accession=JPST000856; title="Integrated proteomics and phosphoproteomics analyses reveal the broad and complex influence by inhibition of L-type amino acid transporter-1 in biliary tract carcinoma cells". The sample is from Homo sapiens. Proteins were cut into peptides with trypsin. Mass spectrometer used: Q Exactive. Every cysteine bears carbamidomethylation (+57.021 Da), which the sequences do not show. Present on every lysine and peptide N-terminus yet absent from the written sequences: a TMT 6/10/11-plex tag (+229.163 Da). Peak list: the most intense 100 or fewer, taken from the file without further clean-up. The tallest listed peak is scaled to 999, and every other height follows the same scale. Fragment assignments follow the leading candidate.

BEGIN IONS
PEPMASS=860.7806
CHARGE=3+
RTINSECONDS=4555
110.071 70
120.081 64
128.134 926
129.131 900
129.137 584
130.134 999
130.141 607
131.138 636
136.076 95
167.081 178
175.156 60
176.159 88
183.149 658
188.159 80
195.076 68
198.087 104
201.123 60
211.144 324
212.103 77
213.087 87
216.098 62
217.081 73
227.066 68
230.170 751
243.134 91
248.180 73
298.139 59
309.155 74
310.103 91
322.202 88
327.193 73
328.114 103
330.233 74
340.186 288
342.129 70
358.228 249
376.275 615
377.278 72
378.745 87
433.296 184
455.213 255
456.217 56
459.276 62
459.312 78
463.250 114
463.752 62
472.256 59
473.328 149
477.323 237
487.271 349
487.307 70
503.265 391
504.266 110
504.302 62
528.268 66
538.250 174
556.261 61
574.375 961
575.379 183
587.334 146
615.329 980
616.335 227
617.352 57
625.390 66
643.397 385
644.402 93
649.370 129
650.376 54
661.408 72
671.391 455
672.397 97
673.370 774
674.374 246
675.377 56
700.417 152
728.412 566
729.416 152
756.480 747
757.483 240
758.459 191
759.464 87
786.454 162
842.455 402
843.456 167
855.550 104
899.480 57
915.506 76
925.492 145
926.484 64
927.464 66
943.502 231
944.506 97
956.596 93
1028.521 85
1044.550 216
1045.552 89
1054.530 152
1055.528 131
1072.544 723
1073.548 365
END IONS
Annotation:
tag reporter 128.134
tag reporter 129.131
tag reporter 129.137
tag reporter 130.134
tag reporter 130.141
tag reporter 131.138
internal PL-28 183.149
internal NT-18 198.087
internal TV 201.123
internal PL 211.144
internal NT 216.098
internal DT 217.081
tag ion 230.170
internal LE 243.134
y4-98^2 322.202
a1 330.233
internal EPL 340.186
b1 358.228
y1 376.275
y1 13C 377.278
y5-98^2 378.745
internal PLED 455.213
internal PLED 13C 456.217
a2 459.276
y2-18 459.312
y2 477.323
b2 487.271
internal PLEDT 556.261
y3 574.375
y3 13C 575.379
a3 587.334
b3 615.329
b3 13C 616.335
y4-98 643.397
y4-98 13C 644.402
a4 700.417
b4 728.412
b4 13C 729.416
y5-98 756.480
y5-98 13C 757.483
b5 842.455
b5 13C 843.456
y6-98 855.550
a6 915.506
b6-18 925.492
b6-17 926.484
b6 943.502
b6 13C 944.506
y7-98 956.596
a7 1044.550
a7 13C 1045.552
b7-18 1054.530
b7-18 13C 1055.528
b7 1072.544
b7 13C 1073.548
Likeliest peptide: QEQINTEPLEDTVLS(+79.97)PTK (prob. 0.99)
Mods: phosphorylation on S15; Calculated monoisotopic mass: 2579.3137 Da; Cleavages seen: 10 of 17; From protein: DNA-directed RNA polymerase I subunit RPA34 (POLR1G, O15446); Organism: Homo sapiens; Order not shown by the fragments: P8-S15